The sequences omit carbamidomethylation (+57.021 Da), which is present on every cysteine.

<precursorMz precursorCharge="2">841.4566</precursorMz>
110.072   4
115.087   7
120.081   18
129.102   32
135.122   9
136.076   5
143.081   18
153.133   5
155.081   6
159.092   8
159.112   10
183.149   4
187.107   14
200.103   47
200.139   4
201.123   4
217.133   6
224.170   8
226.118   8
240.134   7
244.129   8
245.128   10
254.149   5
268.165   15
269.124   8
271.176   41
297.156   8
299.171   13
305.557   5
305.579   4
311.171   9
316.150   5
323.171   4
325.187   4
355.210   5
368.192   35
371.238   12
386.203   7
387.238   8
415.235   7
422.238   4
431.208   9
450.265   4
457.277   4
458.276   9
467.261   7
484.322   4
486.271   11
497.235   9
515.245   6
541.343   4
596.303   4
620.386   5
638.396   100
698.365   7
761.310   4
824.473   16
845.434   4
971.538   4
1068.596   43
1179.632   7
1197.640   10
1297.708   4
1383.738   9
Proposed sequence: AAGVSVEPFWPGLFAK(+6.02) (99%)
Calculated mass: 1680.8971 Da
Share of listed intensity explained: 76%
Protein: Large ribosomal subunit protein P1 (Rplp1, P47955)
Residues: 34-49
Taxon: Mus musculus
Measured neutral mass: 1680.899 Da
Annotated peaks:
a(2) 115.087
imm(F) 120.081
y(1)-H2O 135.122
b(2) 143.081
y(1) 153.133
int. PG 155.081
imm(W) 159.092
int. VS-CO 159.112
int. VS 187.107
b(3) 200.103
int. PF-CO 217.133
y(2) 224.170
int. GVS-H2O 226.118
int. GVS 244.129
int. PF 245.128
int. PGL 268.165
a(4) 271.176
b(4) 299.171
int. SVE 316.150
b(5)-H2O 368.192
y(3) 371.238
b(5) 386.203
int. PGLF 415.235
int. PFW 431.208
b(6)-H2O 467.261
y(4) 484.322
y(8)++ 486.271
y(5) 541.343
b(7)-H2O 596.303
y(6) 638.396
int. PFWPGL 698.365
y(7) 824.473
y(8) 971.538
y(9) 1068.596
y(10)-H2O 1179.632
y(10) 1197.640
y(12) 1383.738

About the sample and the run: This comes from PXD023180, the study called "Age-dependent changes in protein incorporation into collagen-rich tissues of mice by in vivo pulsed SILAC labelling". Sample: Mus musculus. Sample conditions: treatment: pulsed SILAC heavy lysine diet. The peptides come from proteins digested with trypsin. Which fragmentation method? HCD.